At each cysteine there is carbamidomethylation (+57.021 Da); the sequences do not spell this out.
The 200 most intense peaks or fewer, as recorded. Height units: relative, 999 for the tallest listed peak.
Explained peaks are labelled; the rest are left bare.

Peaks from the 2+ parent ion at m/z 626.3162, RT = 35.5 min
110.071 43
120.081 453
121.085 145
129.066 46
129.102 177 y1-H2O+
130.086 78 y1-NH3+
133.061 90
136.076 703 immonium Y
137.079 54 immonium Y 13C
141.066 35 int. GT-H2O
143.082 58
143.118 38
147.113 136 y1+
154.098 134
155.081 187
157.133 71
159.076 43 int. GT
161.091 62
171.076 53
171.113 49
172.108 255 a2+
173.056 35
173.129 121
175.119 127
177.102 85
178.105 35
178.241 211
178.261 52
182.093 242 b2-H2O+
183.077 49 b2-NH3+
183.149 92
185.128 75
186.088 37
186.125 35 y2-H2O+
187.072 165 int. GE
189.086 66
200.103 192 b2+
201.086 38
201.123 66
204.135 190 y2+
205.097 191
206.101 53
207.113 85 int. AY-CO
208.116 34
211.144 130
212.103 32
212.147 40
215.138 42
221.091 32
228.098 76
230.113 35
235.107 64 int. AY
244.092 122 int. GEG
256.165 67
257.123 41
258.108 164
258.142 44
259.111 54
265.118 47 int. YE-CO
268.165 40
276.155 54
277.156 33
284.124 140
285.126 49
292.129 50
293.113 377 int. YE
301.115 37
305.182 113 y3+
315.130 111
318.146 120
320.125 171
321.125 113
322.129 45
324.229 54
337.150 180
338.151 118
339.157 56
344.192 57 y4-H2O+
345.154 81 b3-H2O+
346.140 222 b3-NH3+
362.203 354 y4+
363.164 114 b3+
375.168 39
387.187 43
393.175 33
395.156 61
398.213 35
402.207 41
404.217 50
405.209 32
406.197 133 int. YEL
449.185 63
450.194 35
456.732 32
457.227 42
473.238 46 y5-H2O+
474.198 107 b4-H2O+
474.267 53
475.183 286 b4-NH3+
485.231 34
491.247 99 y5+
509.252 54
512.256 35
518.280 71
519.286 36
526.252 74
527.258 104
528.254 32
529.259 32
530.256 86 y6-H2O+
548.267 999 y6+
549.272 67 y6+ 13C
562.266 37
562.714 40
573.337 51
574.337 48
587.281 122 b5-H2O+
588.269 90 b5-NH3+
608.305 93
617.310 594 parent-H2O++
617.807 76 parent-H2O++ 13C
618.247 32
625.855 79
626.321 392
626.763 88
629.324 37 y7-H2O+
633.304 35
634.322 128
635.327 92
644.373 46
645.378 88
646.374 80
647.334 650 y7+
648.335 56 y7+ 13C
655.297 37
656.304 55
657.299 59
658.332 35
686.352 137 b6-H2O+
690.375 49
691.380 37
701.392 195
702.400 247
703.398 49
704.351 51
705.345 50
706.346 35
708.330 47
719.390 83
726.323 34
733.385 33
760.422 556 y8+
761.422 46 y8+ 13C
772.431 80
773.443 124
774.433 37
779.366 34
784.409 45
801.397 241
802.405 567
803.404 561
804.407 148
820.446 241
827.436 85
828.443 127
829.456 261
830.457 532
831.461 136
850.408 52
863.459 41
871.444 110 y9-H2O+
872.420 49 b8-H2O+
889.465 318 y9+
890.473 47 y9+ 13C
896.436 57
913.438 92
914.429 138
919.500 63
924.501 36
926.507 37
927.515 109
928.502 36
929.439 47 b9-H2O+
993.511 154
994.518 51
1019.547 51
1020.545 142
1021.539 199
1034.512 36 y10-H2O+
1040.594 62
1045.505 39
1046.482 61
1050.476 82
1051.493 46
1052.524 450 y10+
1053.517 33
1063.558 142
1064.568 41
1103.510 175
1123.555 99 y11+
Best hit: QAYELVGEGTGK
Chance of being right: 99%
Alternative assignments: -
Monoisotopic mass: 1250.6143 Da
Mass error: +2.8 ppm
Matched intensity: 41%
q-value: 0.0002
From protein: Pyruvate ferredoxin oxidoreductase, gamma subunit (Moth_1924, Q2RH65)
Residues: 173-184
Protein's organism: Moorella thermoacetica
Order not shown by the fragments: none

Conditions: The sample was obtained from Moorella thermoacetica ATCC 39073. Recorded for this sample: strain: ATCC 39073. Protease: trypsin. Fragment spectra were generated by HCD and measured on Orbitrap Fusion Lumos.